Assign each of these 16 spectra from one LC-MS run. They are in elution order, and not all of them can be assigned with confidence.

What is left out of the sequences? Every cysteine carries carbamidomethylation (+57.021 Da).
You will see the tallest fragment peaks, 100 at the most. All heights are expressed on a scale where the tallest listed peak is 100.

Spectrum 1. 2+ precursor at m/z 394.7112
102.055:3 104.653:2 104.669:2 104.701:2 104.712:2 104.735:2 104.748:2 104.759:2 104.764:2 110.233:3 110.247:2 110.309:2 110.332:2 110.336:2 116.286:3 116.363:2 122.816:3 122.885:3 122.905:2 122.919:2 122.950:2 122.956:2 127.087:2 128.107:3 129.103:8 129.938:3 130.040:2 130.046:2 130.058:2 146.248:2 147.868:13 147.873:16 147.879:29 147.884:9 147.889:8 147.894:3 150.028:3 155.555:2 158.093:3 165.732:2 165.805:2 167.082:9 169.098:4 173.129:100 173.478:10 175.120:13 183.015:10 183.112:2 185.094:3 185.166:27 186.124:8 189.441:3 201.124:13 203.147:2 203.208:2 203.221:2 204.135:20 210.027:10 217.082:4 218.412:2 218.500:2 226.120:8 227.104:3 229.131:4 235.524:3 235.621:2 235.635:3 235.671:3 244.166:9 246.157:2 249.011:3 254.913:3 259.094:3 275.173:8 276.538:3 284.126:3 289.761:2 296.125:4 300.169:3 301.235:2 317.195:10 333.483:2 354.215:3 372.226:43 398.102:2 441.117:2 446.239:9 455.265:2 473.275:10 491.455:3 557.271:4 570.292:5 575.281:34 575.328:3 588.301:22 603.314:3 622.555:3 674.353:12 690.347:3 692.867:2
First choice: SLDTPAGK
Match confidence: 0.99
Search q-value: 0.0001
Peak assignments: y1-18 at 129.10 | a2 at 173.13 | b2-18 at 183.11 | y2-18 at 186.12 | b2 at 201.12 | y2 at 204.14 | int(PAG) at 226.12 | y3 at 275.17 | y4-18 at 354.22 | y4 at 372.23 | y5-18 at 455.27 | y5 at 473.28 | y6-18 at 570.29 | y6 at 588.30

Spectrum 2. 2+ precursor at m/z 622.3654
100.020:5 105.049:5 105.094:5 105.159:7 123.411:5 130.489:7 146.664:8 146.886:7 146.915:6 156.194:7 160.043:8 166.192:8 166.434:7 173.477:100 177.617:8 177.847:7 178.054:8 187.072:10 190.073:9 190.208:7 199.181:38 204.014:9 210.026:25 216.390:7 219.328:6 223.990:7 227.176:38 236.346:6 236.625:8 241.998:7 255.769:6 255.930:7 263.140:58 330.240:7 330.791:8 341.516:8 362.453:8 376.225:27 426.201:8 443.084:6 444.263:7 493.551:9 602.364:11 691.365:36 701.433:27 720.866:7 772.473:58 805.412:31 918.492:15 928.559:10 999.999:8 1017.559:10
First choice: ILVINPGSTTTK
Match confidence: 0.90
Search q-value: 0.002
Peak assignments: a2 at 199.18 | b2 at 227.18 | y7 at 691.37 | y8 at 805.41 | y9 at 918.49 | y10 at 1017.56

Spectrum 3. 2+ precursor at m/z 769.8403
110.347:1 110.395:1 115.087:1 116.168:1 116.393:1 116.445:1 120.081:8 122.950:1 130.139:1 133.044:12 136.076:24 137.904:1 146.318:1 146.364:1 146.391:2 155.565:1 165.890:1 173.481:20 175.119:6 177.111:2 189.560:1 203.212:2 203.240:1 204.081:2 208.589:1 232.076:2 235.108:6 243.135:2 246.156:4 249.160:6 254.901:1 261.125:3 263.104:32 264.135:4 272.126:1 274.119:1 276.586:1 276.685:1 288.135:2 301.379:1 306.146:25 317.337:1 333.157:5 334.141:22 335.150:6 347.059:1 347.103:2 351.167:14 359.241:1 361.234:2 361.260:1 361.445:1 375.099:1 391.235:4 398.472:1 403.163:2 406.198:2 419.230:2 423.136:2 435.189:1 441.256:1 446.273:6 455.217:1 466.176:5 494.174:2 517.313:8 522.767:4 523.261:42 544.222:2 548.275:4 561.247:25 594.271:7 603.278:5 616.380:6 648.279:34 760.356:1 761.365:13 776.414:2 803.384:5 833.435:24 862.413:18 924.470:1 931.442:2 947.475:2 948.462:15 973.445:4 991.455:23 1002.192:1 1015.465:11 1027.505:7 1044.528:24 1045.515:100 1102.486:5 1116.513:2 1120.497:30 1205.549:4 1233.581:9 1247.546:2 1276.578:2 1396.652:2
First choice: QYMTPDGWQQER
Match confidence: 0.90
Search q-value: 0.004
Peak assignments: imm. Y at 136.08 | y1 at 175.12 | a2 at 264.14 | b2-18 at 274.12 | y6 at 803.38 | y8 at 1015.47 | y9 at 1116.51 | y10 at 1247.55
Likely interfering peptide: AAYIEETLSPECR, charge 2, m/z 769.86; its peaks: b3 at 306.15 | y2 at 335.15 | b4 at 419.23 | b5 at 548.28 | y4 at 561.25 | y5 at 648.28 | y6 at 761.37 | y7 at 862.41 | y8 at 991.46 | y9 at 1120.50 | y10 at 1233.58 | y11 at 1396.65

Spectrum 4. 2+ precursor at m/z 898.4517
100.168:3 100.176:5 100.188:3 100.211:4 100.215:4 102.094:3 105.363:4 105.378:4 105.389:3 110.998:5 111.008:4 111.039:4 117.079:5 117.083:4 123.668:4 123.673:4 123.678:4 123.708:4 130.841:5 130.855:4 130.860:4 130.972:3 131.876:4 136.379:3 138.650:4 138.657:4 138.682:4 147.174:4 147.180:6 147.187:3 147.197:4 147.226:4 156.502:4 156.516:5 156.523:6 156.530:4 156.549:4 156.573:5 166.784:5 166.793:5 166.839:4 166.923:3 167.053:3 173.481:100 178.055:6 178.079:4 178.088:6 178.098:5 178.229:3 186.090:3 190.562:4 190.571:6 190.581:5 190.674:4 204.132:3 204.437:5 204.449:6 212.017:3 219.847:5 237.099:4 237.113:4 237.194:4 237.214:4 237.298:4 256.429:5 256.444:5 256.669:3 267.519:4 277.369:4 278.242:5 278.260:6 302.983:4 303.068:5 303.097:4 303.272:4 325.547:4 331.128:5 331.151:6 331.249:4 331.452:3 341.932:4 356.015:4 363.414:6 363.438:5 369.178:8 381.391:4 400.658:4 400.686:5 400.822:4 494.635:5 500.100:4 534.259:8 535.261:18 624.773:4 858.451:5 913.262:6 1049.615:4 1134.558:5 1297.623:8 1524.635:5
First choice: VAQSLYEFQEQQGIR
Match confidence: 0.60
Peak assignments: b4-17 at 369.18 | y7 at 858.45 | y9 at 1134.56 | y10 at 1297.62

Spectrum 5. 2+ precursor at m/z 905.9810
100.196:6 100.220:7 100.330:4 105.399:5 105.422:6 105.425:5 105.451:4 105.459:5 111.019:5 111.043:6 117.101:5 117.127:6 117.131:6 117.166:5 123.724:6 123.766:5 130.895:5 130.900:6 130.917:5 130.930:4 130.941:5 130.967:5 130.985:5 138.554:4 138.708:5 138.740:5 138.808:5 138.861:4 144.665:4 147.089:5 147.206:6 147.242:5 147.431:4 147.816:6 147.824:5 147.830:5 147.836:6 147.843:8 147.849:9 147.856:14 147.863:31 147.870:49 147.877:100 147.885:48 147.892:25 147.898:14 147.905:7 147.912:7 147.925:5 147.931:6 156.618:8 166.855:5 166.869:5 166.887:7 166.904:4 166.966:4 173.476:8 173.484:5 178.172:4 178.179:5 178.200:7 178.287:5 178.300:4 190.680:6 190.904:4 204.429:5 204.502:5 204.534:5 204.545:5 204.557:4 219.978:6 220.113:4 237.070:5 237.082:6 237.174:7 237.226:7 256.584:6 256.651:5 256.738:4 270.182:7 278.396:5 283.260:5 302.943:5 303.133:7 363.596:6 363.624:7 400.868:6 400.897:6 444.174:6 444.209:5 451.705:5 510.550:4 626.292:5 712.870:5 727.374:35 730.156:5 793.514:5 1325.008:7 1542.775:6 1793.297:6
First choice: VAVISTGDELVPADATPR
Match confidence: 0.60
Peak assignments: b3 at 270.18 | y7 at 727.37

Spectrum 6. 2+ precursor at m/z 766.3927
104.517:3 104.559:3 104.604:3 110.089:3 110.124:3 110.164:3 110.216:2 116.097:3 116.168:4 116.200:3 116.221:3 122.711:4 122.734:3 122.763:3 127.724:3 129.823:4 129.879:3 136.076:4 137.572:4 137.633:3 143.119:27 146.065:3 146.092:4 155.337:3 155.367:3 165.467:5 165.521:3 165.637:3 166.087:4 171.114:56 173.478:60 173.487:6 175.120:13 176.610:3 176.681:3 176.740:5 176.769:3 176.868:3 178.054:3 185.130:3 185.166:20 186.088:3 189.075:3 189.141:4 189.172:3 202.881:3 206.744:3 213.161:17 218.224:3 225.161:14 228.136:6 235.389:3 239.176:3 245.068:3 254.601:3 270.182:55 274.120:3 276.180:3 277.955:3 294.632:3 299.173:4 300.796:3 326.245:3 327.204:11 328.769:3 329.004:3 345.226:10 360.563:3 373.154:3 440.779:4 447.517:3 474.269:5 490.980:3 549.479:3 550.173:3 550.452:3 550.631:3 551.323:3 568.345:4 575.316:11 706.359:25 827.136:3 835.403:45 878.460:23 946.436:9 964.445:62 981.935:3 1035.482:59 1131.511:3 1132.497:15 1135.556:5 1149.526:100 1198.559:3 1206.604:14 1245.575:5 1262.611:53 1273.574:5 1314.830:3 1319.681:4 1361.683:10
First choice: AVVLNAEEMTEAVR
Match confidence: 0.99
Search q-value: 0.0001
Peak assignments: a2 at 143.12 | b2 at 171.11 | y1 at 175.12 | int(NA) at 186.09 | int(LN) at 228.14 | b3 at 270.18 | int(LNA) at 299.17 | int(VLN) at 327.20 | y3 at 345.23 | y4 at 474.27 | b6-17 at 551.32 | b6 at 568.35 | y5 at 575.32 | y6 at 706.36 | y7 at 835.40 | y8-18 at 946.44 | y8 at 964.45 | y9 at 1035.48 | y10-18 at 1131.51 | y10-17 at 1132.50 | y10 at 1149.53 | y11-17 at 1245.58 | y11 at 1262.61 | y12 at 1361.68
Likely interfering peptide: VIIAQEPCVLYAR, charge 2, m/z 766.42; its peaks: b2 at 213.16 | b3 at 326.25 | y7 at 878.46 | y9 at 1135.56 | y10 at 1206.60 | y11 at 1319.68

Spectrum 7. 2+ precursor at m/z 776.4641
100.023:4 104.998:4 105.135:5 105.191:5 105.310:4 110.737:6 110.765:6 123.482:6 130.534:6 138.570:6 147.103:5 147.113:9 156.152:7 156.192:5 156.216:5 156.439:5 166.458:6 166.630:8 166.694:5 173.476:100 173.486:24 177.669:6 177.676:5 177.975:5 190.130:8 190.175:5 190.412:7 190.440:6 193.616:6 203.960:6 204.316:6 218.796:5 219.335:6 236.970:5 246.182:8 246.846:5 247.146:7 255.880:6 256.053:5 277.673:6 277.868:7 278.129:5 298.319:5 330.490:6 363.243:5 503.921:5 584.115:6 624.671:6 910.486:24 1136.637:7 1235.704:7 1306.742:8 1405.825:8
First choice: GQGIVLREPSVVAVK
Match confidence: 0.90
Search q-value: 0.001
Peak assignments: y1 at 147.11 | y2 at 246.18 | b11 at 1136.64 | b12 at 1235.70 | b13 at 1306.74 | b14 at 1405.83

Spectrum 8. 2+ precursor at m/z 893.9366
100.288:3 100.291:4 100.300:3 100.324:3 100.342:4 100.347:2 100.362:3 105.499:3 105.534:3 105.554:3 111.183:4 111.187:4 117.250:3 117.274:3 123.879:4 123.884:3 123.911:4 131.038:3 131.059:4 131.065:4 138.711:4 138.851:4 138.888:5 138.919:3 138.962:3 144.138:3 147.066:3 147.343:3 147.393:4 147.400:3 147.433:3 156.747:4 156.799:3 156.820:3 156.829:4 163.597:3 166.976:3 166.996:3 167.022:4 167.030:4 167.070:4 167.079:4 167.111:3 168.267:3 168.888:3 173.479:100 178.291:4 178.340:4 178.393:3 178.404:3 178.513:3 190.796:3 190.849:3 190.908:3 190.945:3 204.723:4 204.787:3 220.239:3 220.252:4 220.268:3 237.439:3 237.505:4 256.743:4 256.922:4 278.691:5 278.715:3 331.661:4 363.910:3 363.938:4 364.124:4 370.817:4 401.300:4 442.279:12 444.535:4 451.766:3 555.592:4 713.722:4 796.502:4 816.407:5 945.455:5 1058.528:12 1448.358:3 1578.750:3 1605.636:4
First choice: VSDAQDILECVDPVAR
Match confidence: 0.90
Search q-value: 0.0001
Peak assignments: y4 at 442.28 | y7 at 816.41 | y8 at 945.46 | y9 at 1058.53

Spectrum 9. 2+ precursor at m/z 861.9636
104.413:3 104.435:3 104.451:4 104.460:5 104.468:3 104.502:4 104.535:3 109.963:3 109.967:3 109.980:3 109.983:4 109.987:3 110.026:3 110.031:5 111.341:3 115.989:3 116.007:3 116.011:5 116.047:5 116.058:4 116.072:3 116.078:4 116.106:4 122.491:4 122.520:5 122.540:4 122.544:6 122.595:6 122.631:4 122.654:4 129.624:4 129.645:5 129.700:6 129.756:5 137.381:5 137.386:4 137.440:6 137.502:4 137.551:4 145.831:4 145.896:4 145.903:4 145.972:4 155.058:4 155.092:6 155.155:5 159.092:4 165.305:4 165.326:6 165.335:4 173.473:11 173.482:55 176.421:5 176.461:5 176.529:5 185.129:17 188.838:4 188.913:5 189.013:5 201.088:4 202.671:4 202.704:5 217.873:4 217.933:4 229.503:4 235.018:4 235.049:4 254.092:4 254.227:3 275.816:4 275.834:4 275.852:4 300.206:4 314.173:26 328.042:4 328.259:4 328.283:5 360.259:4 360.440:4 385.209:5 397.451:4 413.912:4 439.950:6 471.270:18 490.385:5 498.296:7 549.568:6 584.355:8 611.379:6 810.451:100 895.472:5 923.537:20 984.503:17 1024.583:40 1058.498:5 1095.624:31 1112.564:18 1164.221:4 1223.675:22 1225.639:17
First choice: LAEWQATLPELPQAR
Match confidence: 0.99
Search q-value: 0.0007
Peak assignments: imm. W at 159.09 | b2 at 185.13 | b3 at 314.17 | y4 at 471.27 | y5 at 584.36 | y7 at 810.45 | b8-18 at 895.47 | y8 at 923.54 | y9 at 1024.58 | y10 at 1095.62 | y11 at 1223.68

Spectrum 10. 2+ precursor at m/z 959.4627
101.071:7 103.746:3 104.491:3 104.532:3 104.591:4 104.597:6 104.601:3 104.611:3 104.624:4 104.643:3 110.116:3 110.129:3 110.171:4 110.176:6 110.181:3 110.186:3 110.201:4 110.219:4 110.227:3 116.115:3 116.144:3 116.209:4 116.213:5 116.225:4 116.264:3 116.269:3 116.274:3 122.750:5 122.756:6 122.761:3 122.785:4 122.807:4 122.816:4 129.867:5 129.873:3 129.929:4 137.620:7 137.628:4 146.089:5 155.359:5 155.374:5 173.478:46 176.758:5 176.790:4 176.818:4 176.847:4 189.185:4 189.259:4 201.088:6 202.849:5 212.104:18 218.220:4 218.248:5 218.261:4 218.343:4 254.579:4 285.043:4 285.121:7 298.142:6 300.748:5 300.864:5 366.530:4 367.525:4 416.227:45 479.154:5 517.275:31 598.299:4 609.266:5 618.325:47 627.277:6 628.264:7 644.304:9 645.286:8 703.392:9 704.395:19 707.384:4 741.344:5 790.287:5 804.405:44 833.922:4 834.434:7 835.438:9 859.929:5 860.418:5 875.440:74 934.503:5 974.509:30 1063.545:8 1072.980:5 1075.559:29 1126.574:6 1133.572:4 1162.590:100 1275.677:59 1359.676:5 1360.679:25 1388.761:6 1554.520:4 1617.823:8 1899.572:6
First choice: AEFPNPEAEVMPGQFVR
Match confidence: 0.90
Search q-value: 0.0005
Peak assignments: imm. Q at 101.07 | b2 at 201.09 | y6 at 703.39 | y7 at 834.43 | y10 at 1133.57 | y12 at 1359.68
Likely interfering peptide: SSQNNLLSTVAWTTPSGR, charge 2, m/z 959.99; its peaks: y4 at 416.23 | y5 at 517.28 | y6 at 618.33 | b6 at 644.30 | y7 at 804.41 | y8 at 875.44 | y9 at 974.51 | y10 at 1075.56 | y11 at 1162.59 | y12 at 1275.68 | y13 at 1388.76

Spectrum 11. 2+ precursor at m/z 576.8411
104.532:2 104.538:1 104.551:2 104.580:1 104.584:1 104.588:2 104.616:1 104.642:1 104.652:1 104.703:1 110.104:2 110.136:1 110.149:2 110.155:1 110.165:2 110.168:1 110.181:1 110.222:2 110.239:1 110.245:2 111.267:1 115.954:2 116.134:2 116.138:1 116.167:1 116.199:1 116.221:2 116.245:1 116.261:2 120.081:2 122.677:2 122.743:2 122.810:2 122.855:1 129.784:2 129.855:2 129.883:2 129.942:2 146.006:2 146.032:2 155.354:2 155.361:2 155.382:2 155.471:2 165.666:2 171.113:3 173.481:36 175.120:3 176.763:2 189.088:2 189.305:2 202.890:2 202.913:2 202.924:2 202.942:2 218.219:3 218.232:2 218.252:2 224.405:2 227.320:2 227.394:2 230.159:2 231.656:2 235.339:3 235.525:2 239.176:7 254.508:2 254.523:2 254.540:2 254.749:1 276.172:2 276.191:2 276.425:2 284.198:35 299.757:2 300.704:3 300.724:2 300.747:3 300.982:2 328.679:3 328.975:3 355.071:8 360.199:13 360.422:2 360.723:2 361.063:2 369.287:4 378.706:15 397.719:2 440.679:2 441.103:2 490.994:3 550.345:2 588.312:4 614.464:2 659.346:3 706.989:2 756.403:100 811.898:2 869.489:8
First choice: LGLLPALDGQR
Match confidence: 0.99
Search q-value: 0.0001
Peak assignments: b2 at 171.11 | y1 at 175.12 | b3 at 284.20 | y3 at 360.20 | y7^2+ at 378.71 | y5 at 588.31 | y6 at 659.35 | y7 at 756.40 | y8 at 869.49

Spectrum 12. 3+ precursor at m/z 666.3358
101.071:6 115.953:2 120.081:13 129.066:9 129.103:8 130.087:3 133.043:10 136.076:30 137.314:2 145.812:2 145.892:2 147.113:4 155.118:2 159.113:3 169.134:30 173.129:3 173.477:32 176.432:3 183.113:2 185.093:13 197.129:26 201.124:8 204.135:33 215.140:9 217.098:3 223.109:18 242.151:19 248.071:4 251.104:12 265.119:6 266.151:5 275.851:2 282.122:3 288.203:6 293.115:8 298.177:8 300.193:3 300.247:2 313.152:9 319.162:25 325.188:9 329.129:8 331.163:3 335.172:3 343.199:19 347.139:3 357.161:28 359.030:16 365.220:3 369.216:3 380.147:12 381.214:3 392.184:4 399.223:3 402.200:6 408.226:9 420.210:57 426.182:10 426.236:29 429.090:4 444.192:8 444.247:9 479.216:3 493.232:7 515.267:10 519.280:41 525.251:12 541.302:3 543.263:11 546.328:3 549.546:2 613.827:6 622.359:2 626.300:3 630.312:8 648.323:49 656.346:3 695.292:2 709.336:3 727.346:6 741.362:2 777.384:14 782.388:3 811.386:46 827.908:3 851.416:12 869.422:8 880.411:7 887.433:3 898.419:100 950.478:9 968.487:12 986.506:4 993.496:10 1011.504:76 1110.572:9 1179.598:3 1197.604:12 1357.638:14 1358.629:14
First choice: GALTTPVCSVLSYEVTDGK
Match confidence: 0.99
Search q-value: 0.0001
Peak assignments: a2 at 101.07 | b2 at 129.07 | y1-18 at 129.10 | y1-17 at 130.09 | imm. C(cam) at 133.04 | imm. Y at 136.08 | y1 at 147.11 | int(PV-28) at 169.13 | int(LS-28) at 173.13 | int(LS-18) at 183.11 | int(PV) at 197.13 | int(LS) at 201.12 | y2 at 204.14 | int(LT) at 215.14 | int(SY-28) at 223.11 | b3 at 242.15 | int(CS) at 248.07 | int(SY) at 251.10 | int(YE-28) at 265.12 | int(YE) at 293.12 | int(TPV) at 298.18 | int(SVL) at 300.19 | y3 at 319.16 | b4-18 at 325.19 | int(VCS-18) at 329.13 | b4 at 343.20 | int(VCS) at 347.14 | int(PVC) at 357.16 | int(SYE) at 380.15 | int(YEV) at 392.18 | int(TTPV) at 399.22 | y4-18 at 402.20 | y4 at 420.21 | b5-18 at 426.24 | int(PVCS) at 444.19 | b5 at 444.25 | int(SYEV) at 479.22 | int(LSYE) at 493.23 | y5 at 519.28 | b6 at 541.30 | int(PVCSV) at 543.26 | b7-18 at 622.36 | y6-18 at 630.31 | y6 at 648.32 | int(PVCSVL) at 656.35 | y14^2+ at 777.38 | b8-18 at 782.39 | y7 at 811.39 | y15^2+ at 827.91 | b9-18 at 869.42 | y8-18 at 880.41 | b9 at 887.43 | y8 at 898.42 | b10-18 at 968.49 | b10 at 986.51 | y9-18 at 993.50 | y9 at 1011.50 | y10 at 1110.57 | y11-18 at 1179.60 | y11 at 1197.60 | y12 at 1357.64

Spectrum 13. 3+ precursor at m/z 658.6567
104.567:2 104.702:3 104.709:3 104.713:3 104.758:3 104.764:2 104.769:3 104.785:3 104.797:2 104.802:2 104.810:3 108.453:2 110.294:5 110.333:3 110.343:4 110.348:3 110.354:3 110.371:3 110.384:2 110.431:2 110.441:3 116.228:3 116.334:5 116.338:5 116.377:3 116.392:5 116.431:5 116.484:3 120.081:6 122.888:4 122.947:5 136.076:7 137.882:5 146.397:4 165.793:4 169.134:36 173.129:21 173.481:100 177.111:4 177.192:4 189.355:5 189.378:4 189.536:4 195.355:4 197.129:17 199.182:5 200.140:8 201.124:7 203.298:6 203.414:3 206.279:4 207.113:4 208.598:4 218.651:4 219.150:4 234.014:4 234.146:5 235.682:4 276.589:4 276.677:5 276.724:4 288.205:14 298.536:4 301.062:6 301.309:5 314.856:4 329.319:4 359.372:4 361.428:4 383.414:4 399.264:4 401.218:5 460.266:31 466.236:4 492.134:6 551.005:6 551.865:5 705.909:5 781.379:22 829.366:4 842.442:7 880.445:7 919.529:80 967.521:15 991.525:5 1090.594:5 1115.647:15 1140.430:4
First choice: FVKDLETTCVSEVMTSK
Match confidence: 0.90
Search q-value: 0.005
Peak assignments: imm. F at 120.08 | a2 at 219.15 | y2 at 234.15 | y4 at 466.24 | y7 at 781.38 | y8 at 880.45

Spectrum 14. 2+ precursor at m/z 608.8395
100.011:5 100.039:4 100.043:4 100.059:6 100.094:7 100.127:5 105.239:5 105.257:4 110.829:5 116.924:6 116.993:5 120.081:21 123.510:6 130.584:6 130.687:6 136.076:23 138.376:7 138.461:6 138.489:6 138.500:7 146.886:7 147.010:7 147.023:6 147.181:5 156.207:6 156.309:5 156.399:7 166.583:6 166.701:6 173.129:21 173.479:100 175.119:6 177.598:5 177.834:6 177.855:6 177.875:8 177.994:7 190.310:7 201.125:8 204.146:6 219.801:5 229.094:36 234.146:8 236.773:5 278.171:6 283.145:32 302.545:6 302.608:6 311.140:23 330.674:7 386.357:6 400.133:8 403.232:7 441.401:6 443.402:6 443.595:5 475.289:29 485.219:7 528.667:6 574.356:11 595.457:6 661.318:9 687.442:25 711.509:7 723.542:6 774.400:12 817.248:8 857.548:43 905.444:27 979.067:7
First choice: GGNMGILVGALSK
Match confidence: 0.99
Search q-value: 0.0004
Peak assignments: b3 at 229.09 | y2 at 234.15 | b5-17 at 400.13 | y5 at 475.29 | y6 at 574.36 | y7 at 687.44 | y9 at 857.55
Likely interfering peptide: YFMLEELDR, charge 2, m/z 608.29; its peaks: y1 at 175.12 | b2 at 311.14 | y3 at 403.23 | y5 at 661.32 | y6 at 774.40 | y7 at 905.44

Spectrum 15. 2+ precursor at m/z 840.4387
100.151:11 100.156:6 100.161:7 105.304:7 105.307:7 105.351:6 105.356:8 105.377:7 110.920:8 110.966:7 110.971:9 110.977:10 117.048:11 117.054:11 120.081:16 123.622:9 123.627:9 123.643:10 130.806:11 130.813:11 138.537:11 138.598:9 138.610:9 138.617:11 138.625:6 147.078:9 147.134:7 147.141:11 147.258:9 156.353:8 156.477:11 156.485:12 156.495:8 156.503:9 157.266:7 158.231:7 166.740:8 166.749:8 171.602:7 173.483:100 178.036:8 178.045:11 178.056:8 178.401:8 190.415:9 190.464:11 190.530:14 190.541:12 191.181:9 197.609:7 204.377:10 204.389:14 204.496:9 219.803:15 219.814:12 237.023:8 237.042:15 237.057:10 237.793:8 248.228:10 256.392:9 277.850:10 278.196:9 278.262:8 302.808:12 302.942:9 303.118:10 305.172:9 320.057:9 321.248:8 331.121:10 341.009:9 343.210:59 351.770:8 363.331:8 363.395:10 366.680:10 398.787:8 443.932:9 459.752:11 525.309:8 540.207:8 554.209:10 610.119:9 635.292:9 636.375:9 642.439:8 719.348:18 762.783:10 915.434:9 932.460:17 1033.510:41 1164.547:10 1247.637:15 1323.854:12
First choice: ALFTTLTNVNFDPAR
Match confidence: 0.90
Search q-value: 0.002
Peak assignments: imm. F at 120.08 | y3 at 343.21 | y6 at 719.35 | y8-17 at 915.43 | y8 at 932.46 | y9 at 1033.51 | y11 at 1247.64

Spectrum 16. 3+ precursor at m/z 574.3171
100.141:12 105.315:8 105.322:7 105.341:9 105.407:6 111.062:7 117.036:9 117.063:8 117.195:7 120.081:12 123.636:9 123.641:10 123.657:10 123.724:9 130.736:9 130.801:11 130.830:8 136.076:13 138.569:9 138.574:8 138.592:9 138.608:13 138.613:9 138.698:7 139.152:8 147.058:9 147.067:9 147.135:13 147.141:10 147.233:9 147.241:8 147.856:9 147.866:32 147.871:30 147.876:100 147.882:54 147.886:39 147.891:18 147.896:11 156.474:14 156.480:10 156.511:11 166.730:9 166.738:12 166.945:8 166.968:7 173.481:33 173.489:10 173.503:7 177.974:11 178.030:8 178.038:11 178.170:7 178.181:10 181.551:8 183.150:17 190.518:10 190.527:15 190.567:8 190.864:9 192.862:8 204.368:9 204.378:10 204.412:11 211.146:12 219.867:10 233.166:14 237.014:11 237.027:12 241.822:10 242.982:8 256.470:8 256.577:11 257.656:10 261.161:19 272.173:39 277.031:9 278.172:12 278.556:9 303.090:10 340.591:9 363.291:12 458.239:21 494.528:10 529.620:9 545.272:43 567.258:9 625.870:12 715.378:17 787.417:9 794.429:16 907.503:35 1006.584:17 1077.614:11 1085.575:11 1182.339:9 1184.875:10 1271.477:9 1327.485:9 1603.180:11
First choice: DFVHPVVLVAVSPEGR
Match confidence: 0.90
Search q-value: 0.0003
Peak assignments: imm. F at 120.08 | y4 at 458.24 | y5 at 545.27 | y7 at 715.38 | b7 at 794.43 | b8 at 907.50 | b9 at 1006.58 | b10 at 1077.61

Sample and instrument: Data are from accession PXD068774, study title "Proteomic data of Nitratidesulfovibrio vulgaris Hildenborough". The specimen is from Nitratidesulfovibrio vulgaris str. Hildenborough. The sample: strain: Hildenborough DSM 644; material: whole cell pellet; treatment: no sulfamethoxazole; dose: 0 µM; medium: hydrogen, acetate, sulfate; time: day 31, late stationary phase; extract: tryptic digest of crude extract. Digestion: trypsin. Setup: Orbitrap Fusion, HCD.